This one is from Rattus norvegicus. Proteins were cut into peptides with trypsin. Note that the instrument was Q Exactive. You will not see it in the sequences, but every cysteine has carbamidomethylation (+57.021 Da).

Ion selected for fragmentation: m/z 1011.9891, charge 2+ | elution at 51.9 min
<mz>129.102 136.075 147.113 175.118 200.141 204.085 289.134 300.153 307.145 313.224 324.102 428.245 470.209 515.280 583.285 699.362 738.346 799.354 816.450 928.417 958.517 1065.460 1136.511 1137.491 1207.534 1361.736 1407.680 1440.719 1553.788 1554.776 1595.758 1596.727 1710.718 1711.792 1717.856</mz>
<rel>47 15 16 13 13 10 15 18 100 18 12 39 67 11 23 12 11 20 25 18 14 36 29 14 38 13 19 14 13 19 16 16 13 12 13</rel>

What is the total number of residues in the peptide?
Length: 18 residues.

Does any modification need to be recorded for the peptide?
No, none to report.

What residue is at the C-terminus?
Residue: lysine (K).

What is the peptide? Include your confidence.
{"KALDSTTVAAHESEIYCK": "near certain, 99%"}

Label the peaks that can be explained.
y1-H2O at 129.102, imm Y at 136.075, y1 at 147.113, b2 at 200.141, y2-H2O at 289.134, y2 at 307.145, b3 at 313.224, internal-YC at 324.102, b4 at 428.245, y3 at 470.209, b5 at 515.280, y4 at 583.285, b7-H2O at 699.362, y6 at 799.354, b8 at 816.450, y7 at 928.417, b10 at 958.517, y8 at 1065.460, y9 at 1136.511, y10 at 1207.534, y12 at 1407.680, b14 at 1440.719, b15 at 1553.788, y14 at 1595.758

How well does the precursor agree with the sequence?
The calculated m/z comes out at 1011.9937, for an error of -4.5 ppm.